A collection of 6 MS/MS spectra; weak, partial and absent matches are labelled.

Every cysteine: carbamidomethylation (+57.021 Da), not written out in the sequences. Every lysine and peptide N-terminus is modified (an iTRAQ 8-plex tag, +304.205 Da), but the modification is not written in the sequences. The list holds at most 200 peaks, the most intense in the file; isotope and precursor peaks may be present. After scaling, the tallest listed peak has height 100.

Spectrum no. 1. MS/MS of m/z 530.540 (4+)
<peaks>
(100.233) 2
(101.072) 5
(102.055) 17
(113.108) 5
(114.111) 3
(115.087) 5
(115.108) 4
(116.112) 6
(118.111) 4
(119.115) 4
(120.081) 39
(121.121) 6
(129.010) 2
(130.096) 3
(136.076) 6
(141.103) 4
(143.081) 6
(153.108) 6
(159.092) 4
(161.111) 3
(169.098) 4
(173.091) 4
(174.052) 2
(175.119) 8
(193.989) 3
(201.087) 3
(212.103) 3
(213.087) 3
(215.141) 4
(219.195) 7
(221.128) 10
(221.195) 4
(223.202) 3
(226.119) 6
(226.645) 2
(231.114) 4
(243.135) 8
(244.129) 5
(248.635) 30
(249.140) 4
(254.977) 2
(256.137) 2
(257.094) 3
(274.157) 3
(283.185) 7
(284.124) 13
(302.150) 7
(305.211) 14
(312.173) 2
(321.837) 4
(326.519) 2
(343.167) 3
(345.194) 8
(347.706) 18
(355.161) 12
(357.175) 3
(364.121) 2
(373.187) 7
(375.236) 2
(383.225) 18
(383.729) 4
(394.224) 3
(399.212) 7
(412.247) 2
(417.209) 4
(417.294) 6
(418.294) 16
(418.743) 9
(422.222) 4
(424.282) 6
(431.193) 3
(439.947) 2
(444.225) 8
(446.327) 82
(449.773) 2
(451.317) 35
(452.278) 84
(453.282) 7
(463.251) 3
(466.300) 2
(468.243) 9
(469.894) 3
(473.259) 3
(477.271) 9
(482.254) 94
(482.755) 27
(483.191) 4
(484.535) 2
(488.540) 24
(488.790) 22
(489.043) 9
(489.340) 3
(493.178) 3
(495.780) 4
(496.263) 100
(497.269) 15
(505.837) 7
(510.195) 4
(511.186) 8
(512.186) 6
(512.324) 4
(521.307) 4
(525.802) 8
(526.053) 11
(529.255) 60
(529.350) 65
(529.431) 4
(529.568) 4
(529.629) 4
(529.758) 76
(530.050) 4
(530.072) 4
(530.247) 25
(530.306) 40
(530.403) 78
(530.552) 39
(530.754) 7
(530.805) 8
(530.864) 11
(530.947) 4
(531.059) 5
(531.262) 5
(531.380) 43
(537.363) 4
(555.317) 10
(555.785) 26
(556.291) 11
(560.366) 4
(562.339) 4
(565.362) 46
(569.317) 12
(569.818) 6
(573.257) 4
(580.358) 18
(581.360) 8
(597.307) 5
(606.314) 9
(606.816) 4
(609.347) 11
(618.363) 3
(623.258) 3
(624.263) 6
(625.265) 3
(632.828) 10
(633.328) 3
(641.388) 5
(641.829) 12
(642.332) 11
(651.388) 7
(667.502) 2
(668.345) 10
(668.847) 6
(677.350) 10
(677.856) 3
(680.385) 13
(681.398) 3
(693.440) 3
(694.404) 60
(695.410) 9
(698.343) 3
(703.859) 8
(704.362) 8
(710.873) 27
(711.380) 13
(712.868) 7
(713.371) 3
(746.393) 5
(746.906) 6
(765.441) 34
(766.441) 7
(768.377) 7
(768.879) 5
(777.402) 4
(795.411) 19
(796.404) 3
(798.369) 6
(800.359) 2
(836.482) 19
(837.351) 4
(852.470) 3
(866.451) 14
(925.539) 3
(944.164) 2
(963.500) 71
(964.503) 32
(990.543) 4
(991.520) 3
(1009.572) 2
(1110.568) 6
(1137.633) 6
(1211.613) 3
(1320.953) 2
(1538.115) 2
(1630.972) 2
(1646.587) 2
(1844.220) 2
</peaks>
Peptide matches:
* FLEAAATFPADALPSHR isolated at M+1 (prob. 0.99)
Explained intensity: 46% | Taxon: Phaeodactylum tricornutum
Labelled peaks:
175.119,y1
399.212,y3
496.263,y4
248.635,y4(2+)
609.347,y5
680.385,y6
795.411,y7
866.451,y8
963.500,y9
482.254,y9(2+)
321.837,y9(3+)
1110.568,y10
555.785,y10(2+)
1211.613,y11
606.314,y11(2+)
641.829,y12(2+)
677.350,y13(2+)
712.868,y14(2+)
452.278,b1
565.362,b2
694.404,b3
765.441,b4
836.482,b5
597.307,y11-H2O(2+)
632.828,y12-H2O(2+)
668.345,y13-H2O(2+)
703.859,y14-H2O(2+)
768.377,y15-H2O(2+)
1137.633,b8-H2O
424.282,a1
115.087,int AA-CO
141.103,int PA-CO
143.081,int AA
169.098,int PA
173.091,int AT
201.087,int EA
215.141,int LE-CO
226.119,int AAT-H2O
243.135,int LE
244.129,int AAT
284.124,int PAD
355.161,int PADA
431.193,int FPAD
468.243,int PADAL
102.055,immonium E
305.211,cleaved tag
113.108,reporter
114.111,reporter
115.108,reporter
116.112,reporter
118.111,reporter
119.115,reporter
121.121,reporter
453.282,b1 M+1
482.755,y9(2+) M+1
497.269,y4 M+1
556.291,y10(2+) M+1
606.816,y11(2+) M+1
633.328,y12-H2O(2+) M+1
642.332,y12(2+) M+1
668.847,y13-H2O(2+) M+1
677.856,y13(2+) M+1
695.410,b3 M+1
704.362,y14-H2O(2+) M+1
713.371,y14(2+) M+1
766.441,b4 M+1
768.879,y15-H2O(2+) M+1
964.503,y9 M+1

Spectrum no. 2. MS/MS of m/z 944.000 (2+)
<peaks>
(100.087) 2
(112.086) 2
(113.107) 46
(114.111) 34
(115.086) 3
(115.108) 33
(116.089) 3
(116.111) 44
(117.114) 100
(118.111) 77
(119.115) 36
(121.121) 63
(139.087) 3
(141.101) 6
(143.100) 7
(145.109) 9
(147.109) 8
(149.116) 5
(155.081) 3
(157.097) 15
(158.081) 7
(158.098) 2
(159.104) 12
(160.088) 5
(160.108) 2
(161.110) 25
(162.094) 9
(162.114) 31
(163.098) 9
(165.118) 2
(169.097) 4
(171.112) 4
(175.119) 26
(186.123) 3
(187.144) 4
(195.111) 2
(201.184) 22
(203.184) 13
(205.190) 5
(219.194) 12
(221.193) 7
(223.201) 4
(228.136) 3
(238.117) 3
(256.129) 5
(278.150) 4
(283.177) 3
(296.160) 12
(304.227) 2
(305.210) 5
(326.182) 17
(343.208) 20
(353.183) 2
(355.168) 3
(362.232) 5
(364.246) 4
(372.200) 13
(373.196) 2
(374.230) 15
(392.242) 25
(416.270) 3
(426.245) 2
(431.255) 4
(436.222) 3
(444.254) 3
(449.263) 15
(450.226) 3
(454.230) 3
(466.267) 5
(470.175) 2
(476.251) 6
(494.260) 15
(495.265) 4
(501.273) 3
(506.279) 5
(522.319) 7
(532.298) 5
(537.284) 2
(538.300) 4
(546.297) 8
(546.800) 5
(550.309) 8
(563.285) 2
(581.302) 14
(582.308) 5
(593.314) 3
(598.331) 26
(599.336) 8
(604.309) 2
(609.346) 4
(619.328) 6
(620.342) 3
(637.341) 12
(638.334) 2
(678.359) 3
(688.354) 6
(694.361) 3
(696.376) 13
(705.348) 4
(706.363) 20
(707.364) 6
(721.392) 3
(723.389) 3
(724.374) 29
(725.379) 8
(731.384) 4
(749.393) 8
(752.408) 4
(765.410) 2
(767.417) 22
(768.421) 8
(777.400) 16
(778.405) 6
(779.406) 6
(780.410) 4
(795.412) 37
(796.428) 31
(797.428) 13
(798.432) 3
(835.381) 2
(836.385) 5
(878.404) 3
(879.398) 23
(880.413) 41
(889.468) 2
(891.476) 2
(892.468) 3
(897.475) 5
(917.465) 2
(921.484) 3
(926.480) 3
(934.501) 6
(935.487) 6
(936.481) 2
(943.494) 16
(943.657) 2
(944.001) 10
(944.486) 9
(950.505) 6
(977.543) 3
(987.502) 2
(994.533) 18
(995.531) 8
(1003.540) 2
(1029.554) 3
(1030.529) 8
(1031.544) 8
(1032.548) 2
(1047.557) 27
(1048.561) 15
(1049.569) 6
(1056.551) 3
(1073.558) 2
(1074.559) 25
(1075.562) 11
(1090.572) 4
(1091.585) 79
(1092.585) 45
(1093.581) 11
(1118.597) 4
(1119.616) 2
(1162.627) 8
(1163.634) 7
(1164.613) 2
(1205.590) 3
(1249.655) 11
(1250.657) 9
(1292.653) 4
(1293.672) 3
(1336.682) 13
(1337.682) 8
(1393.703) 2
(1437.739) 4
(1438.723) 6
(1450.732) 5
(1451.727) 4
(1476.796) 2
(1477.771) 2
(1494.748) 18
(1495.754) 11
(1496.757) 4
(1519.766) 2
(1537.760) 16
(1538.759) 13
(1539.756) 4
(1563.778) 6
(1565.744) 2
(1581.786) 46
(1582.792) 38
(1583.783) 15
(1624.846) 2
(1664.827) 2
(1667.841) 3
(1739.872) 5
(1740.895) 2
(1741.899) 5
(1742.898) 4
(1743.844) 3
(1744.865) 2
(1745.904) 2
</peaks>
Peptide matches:
* SGTSSAPPTPTPGTPAR isolated at M+1 (prob. 0.99)
Explained intensity: 63% | Taxon: Phaeodactylum tricornutum
Labelled peaks:
175.119,y1
343.208,y3
444.254,y4
501.273,y5
598.331,y6
796.428,y8
897.475,y9
994.533,y10
1091.585,y11
546.297,y11(2+)
1162.627,y12
1249.655,y13
1336.682,y14
1437.739,y15
1494.748,y16
392.242,b1
449.263,b2
550.309,b3
637.341,b4
724.374,b5
795.412,b6
892.468,b7
1090.572,b9
326.182,y3-NH3
426.245,y4-H2O
581.302,y6-NH3
779.406,y8-NH3
1073.558,y11-H2O
1074.559,y11-NH3
537.284,y11-H2O(2+)
431.255,b2-H2O
532.298,b3-H2O
619.328,b4-H2O
706.363,b5-H2O
777.400,b6-H2O
364.246,a1
522.319,a3
609.346,a4
696.376,a5
767.417,a6
934.501,precursor-H2O(2+)
943.494,precursor(2+)
141.101,int AP-CO
155.081,int PG
169.097,int AP
195.111,int PP
238.117,int SAP-H2O
256.129,int SAP
278.150,int PPT-H2O
296.160,int PPT
353.183,int SAPP
454.230,int PTPGT
494.260,int PPTPT
112.086,immonium R-NH3
305.210,cleaved tag
113.107,reporter
114.111,reporter
115.108,reporter
116.111,reporter
117.114,reporter
118.111,reporter
119.115,reporter
121.121,reporter
495.265,int PPTPT M+1
546.800,y11(2+) M+1
582.308,y6-NH3 M+1
599.336,y6 M+1
707.364,b5-H2O M+1
725.379,b5 M+1
768.421,a6 M+1
778.405,b6-H2O M+1
780.410,y8-NH3 M+1
797.428,y8 M+1
798.432,y8 M+2
944.001,precursor(2+) M+1
995.531,y10 M+1
1075.562,y11-NH3 M+1
1092.585,y11 M+1
1093.581,y11 M+2
1163.634,y12 M+1
1250.657,y13 M+1
1337.682,y14 M+1
1495.754,y16 M+1
1496.757,y16 M+2

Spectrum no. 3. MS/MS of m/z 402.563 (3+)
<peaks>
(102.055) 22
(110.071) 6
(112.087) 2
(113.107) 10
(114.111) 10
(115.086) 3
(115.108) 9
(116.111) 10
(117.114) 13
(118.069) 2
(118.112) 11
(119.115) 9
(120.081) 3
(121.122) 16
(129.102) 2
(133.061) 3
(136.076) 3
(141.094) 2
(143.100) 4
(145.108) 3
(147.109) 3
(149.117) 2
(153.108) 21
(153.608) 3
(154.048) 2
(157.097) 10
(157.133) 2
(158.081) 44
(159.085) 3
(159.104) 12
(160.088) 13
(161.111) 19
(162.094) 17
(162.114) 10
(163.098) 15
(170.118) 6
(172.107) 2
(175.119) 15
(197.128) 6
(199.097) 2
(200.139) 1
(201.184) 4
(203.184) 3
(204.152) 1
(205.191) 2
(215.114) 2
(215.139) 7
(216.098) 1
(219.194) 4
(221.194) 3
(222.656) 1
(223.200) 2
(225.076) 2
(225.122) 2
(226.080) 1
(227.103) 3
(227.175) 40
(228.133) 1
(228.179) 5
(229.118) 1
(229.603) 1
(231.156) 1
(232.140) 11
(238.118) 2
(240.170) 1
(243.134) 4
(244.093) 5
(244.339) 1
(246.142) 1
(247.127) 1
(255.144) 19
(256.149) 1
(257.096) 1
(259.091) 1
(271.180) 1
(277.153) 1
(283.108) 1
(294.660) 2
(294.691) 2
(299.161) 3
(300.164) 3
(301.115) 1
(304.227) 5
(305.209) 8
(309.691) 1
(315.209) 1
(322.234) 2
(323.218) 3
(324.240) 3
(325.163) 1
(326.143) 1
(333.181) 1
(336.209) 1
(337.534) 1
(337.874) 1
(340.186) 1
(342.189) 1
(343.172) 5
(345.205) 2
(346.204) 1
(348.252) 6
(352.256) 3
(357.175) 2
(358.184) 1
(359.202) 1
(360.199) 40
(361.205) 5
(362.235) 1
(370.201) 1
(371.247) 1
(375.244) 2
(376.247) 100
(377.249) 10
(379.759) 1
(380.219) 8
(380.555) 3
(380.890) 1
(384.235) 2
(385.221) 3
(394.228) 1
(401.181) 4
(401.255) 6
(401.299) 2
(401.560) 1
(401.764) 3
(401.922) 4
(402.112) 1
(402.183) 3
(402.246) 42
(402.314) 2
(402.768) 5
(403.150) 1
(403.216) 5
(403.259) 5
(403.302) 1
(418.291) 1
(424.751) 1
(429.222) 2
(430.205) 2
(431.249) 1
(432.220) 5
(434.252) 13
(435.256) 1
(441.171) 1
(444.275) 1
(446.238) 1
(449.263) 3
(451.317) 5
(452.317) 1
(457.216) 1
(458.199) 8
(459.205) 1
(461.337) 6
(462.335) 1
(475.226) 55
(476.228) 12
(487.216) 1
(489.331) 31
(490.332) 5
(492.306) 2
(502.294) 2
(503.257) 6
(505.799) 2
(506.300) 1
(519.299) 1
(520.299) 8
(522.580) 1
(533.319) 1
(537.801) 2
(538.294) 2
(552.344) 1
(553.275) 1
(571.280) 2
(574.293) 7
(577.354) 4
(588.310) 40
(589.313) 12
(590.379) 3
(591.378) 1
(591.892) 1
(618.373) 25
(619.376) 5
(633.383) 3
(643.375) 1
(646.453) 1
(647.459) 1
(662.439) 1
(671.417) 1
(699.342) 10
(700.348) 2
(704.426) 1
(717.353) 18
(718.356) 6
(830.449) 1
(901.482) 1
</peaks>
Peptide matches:
* AIELN[Deamidated]QGR (prob. 0.99)
Explained intensity: 51%
Labelled peaks:
175.119,y1
232.140,y2
360.199,y3
475.226,y4
238.118,y4(2+)
588.310,y5
294.660,y5(2+)
717.353,y6
830.449,y7
376.247,b1
489.331,b2
618.373,b3
215.114,y2-NH3
342.189,y3-H2O
343.172,y3-NH3
457.216,y4-H2O
458.199,y4-NH3
229.603,y4-NH3(2+)
571.280,y5-NH3
699.342,y6-H2O
348.252,a1
461.337,a2
590.379,a3
215.139,int IE-CO
216.098,int N[Deamidated]Q-CO
225.122,int IE-H2O
229.118,int LN[Deamidated]
243.134,int IE
244.093,int N[Deamidated]Q
301.115,int N[Deamidated]QG
357.175,int LN[Deamidated]Q
102.055,immonium E
112.087,immonium R-NH3
113.107,reporter
114.111,reporter
115.108,reporter
116.111,reporter
117.114,reporter
118.112,reporter
119.115,reporter
121.122,reporter
361.205,y3 M+1
377.249,b1 M+1
459.205,y4-NH3 M+1
476.228,y4 M+1
490.332,b2 M+1
589.313,y5 M+1
591.378,a3 M+1
619.376,b3 M+1
700.348,y6-H2O M+1
718.356,y6 M+1

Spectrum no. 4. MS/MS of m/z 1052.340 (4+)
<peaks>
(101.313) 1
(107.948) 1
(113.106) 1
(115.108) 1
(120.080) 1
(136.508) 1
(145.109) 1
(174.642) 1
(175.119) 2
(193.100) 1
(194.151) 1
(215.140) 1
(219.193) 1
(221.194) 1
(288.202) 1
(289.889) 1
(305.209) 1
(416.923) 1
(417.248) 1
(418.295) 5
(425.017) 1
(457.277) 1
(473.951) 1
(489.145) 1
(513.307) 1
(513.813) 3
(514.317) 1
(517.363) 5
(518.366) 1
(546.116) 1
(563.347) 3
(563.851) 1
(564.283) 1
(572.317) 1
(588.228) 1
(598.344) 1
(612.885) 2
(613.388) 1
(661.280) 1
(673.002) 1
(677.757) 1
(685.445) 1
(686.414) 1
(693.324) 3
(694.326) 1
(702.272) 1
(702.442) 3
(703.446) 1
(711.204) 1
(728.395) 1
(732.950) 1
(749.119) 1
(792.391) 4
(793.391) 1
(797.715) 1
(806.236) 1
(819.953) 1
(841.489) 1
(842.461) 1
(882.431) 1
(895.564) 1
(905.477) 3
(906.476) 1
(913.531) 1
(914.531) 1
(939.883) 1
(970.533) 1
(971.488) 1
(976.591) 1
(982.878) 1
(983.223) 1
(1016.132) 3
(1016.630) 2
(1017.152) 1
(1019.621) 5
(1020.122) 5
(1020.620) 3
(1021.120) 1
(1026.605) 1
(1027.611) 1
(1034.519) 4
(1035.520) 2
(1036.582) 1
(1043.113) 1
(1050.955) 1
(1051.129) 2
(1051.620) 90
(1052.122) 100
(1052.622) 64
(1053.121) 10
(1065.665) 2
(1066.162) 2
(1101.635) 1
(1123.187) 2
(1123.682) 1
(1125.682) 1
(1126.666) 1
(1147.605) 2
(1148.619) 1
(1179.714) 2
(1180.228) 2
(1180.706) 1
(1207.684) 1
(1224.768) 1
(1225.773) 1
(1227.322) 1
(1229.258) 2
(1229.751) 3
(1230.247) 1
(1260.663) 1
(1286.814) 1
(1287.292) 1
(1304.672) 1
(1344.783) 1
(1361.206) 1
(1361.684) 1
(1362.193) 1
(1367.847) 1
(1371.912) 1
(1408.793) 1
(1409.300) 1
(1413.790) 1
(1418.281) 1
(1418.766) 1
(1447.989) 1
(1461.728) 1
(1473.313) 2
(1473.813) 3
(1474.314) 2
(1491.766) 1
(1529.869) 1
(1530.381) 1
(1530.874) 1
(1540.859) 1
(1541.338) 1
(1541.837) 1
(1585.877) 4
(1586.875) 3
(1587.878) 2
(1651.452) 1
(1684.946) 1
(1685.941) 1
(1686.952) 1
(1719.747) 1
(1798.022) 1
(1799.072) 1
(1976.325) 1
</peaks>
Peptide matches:
* QVGIPNLVVFLNKVDLVDDEELLELVEM[Oxidation]EIR isolated at M+1 (prob. 0.99)
Explained intensity: 16% | Taxon: Phaeodactylum tricornutum
Labelled peaks:
175.119,y1
288.202,y2
417.248,y3
564.283,y4
693.324,y5
792.391,y6
905.477,y7
1034.519,y8
1147.605,y9
1260.663,y10
1361.206,y20(2+)
702.442,b4
913.531,b6
1026.605,b7
1125.682,b8
1224.768,b9
1016.132,b13(2+)
1065.665,b14(2+)
1123.187,b15(2+)
1179.714,b16(2+)
1229.258,b17(2+)
1408.793,b20(2+)
1473.313,b21(2+)
1529.869,b22(2+)
728.395,y6-CH4SO
489.145,int DDEE
113.106,reporter
115.108,reporter
694.326,y5 M+1
703.446,b4 M+1
793.391,y6 M+1
906.476,y7 M+1
914.531,b6 M+1
1016.630,b13(2+) M+1
1027.611,b7 M+1
1035.520,y8 M+1
1066.162,b14(2+) M+1
1123.682,b15(2+) M+1
1225.773,b9 M+1
1229.751,b17(2+) M+1
1230.247,b17(2+) M+2
1409.300,b20(2+) M+1
1473.813,b21(2+) M+1
1474.314,b21(2+) M+2
1530.381,b22(2+) M+1
1530.874,b22(2+) M+2

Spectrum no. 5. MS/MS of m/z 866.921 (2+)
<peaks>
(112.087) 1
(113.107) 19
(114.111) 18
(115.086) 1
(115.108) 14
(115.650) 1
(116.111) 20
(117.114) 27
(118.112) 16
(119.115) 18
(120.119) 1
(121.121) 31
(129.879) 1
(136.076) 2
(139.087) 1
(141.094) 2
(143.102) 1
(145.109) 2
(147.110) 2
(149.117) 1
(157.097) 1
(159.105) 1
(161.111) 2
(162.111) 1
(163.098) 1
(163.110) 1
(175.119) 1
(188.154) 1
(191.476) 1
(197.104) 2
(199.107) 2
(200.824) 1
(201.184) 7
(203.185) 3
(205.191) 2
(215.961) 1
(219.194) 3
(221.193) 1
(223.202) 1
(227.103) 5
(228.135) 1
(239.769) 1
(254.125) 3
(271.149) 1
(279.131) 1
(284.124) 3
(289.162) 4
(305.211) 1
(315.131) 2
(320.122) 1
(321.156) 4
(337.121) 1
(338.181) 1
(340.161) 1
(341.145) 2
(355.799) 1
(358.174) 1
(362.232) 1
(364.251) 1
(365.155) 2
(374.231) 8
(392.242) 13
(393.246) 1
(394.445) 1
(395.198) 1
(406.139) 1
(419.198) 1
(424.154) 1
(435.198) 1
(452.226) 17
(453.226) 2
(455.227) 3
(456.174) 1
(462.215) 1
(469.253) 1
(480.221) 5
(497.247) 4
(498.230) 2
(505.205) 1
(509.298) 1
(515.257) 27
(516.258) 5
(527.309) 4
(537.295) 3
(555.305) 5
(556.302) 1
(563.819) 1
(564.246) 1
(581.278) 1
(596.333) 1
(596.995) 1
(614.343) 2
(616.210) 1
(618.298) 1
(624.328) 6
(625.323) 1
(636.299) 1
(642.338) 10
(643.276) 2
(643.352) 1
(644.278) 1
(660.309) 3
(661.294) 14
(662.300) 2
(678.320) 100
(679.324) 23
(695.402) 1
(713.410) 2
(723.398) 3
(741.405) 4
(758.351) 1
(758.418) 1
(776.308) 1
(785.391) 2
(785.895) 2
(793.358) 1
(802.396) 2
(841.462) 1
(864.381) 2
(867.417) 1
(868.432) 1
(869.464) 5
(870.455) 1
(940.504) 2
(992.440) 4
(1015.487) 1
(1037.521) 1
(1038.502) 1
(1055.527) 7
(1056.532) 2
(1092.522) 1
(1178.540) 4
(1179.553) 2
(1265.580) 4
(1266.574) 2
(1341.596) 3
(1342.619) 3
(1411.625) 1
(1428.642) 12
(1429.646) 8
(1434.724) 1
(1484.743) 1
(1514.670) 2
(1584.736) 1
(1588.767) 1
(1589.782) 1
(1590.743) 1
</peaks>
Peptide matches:
* SYSVQAN[Deamidated]PEGGRY (prob. 0.99)
Explained intensity: 71% | Taxon: Phaeodactylum tricornutum
Labelled peaks:
338.181,y2
395.198,y3
452.226,y4
678.320,y6
864.381,y8
992.440,y9
1178.540,y11
1341.596,y12
392.242,b1
555.305,b2
642.338,b3
741.405,b4
869.464,b5
940.504,b6
1055.527,b7
321.156,y2-NH3
435.198,y4-NH3
660.309,y6-H2O
661.294,y6-NH3
537.295,b2-H2O
624.328,b3-H2O
723.398,b4-H2O
1037.521,b7-H2O
1038.502,b7-NH3
364.251,a1
527.309,a2
614.343,a3
713.410,a4
199.107,int PE-CO
227.103,int PE
228.135,int VQ
271.149,int GGR
284.124,int AN[Deamidated]P
315.131,int QAN[Deamidated]
341.145,int PEGG
497.247,int PEGGR
112.087,immonium R-NH3
136.076,immonium Y
305.211,cleaved tag
113.107,reporter
114.111,reporter
115.108,reporter
116.111,reporter
117.114,reporter
118.112,reporter
119.115,reporter
120.119,reporter
121.121,reporter
393.246,b1 M+1
453.226,y4 M+1
662.300,y6-NH3 M+1
679.324,y6 M+1
1056.532,b7 M+1
1179.553,y11 M+1

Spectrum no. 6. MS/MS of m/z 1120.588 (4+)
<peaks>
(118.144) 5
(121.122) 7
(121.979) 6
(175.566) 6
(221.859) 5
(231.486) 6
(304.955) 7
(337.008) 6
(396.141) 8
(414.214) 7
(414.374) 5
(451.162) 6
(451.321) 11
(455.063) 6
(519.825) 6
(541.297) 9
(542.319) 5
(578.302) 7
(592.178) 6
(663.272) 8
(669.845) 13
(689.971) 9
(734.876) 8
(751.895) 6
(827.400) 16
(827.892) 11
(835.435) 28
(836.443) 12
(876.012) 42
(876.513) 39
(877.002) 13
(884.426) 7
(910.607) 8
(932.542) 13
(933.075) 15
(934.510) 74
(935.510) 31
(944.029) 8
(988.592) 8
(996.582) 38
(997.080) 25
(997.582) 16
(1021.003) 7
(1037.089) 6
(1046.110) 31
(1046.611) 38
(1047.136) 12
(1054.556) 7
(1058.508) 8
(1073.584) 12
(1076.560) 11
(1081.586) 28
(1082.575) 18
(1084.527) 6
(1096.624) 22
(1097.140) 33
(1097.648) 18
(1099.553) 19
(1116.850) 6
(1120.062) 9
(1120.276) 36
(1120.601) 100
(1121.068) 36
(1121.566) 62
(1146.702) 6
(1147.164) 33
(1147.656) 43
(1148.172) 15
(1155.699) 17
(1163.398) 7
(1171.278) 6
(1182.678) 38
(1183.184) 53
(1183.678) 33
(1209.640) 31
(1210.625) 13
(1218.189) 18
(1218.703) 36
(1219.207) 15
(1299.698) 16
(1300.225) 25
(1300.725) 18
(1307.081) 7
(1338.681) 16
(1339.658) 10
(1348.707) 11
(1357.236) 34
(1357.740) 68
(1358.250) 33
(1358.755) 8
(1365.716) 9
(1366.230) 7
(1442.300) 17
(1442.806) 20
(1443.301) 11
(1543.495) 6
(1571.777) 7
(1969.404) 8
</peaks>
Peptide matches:
* SEGGSIVFQEQ[Deamidated]EGIDYAATTVQLPGGERVPFLFTVK (prob. 0.50)
* SEGGSIVFQEQEGIDYAATTVQLPGGERVPFLFTVK isolated at M+1 (prob. 0.30)
* SEGGSIVFQ[Deamidated]EQEGIDYAATTVQLPGGERVPFLFTVK (prob. 0.10)
Labelled peaks, taking the likeliest candidate:
451.321,y1
1155.699,y7
876.012,y13(2+)
932.542,y14(2+)
996.582,y15(2+)
1046.110,y16(2+)
1096.624,y17(2+)
1147.164,y18(2+)
1182.678,y19(2+)
1218.189,y20(2+)
1357.236,y22(2+)
1442.300,y24(2+)
578.302,b3
835.435,b6
934.510,b7
1081.586,b8
1209.640,b9
1338.681,b10
1037.089,y16-H2O(2+)
1348.707,y22-NH3(2+)
121.122,reporter
836.443,b6 M+1
876.513,y13(2+) M+1
935.510,b7 M+1
997.080,y15(2+) M+1
997.582,y15(2+) M+2
1046.611,y16(2+) M+1
1147.656,y18(2+) M+1
1183.184,y19(2+) M+1
1183.678,y19(2+) M+2
1357.740,y22(2+) M+1
1358.250,y22(2+) M+2
1358.755,y22(2+) M+3
1442.806,y24(2+) M+1
1443.301,y24(2+) M+2

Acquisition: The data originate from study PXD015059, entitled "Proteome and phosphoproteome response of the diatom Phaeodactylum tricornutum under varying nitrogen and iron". The sample was obtained from Phaeodactylum tricornutum. The proteins underwent trypsin digestion. What were the spectra measured on? LTQ Orbitrap Velos.